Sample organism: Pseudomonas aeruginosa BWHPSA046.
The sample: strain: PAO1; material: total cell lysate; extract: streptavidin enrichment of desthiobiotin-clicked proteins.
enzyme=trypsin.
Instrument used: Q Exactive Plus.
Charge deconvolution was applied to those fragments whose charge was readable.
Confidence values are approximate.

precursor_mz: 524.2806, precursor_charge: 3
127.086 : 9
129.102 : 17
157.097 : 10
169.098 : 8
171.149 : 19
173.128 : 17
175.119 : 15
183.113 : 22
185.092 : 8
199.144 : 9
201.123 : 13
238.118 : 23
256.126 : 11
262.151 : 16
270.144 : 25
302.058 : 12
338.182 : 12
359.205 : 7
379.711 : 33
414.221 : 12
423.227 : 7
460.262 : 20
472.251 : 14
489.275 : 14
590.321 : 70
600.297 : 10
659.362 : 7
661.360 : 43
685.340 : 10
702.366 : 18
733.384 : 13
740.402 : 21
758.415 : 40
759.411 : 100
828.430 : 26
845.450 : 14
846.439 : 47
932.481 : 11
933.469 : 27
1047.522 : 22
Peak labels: 171.15 -> a2 | 175.12 -> y1 | 199.14 -> b2 | 460.26 -> y4 | 600.30 -> b6 | 685.34 -> y6-17 | 702.37 -> y6
Matches:
#1 VVNDTAVAVNQGGK[Carbamyl]R, 40%
Observed mass: 1569.820 Da